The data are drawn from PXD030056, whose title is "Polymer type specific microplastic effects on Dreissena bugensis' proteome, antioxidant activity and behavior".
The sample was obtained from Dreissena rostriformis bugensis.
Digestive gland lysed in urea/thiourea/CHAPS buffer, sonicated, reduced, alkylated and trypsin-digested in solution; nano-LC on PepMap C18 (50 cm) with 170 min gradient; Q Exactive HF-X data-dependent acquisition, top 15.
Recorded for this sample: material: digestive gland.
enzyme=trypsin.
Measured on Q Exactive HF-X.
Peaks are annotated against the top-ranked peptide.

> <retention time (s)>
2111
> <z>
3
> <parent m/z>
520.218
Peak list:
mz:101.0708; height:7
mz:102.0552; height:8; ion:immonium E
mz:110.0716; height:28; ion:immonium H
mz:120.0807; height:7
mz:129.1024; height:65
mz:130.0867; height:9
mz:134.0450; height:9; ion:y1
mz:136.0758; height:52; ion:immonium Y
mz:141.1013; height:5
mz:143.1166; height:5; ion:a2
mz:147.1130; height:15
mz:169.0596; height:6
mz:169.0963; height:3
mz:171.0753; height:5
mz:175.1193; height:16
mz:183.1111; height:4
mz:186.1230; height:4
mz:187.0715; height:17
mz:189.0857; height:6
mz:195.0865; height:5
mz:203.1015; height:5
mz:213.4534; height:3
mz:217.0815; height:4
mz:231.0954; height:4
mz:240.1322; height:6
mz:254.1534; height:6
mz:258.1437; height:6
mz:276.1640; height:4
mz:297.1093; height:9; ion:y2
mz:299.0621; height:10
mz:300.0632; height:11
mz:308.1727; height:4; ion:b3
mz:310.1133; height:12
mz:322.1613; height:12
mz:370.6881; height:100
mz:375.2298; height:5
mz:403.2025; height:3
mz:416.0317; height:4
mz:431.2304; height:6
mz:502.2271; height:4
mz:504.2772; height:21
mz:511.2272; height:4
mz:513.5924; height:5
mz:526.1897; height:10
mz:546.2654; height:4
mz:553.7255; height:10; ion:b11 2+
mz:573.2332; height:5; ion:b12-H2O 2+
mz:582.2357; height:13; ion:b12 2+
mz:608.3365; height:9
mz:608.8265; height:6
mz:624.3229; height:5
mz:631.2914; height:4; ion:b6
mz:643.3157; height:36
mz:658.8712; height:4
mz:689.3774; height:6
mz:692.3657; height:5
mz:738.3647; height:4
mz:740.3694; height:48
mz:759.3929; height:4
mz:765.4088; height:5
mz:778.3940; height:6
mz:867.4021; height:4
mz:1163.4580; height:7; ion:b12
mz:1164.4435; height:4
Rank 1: GIHGEHSDSEGGVYD [0.70]
Measured neutral mass: 1557.632 Da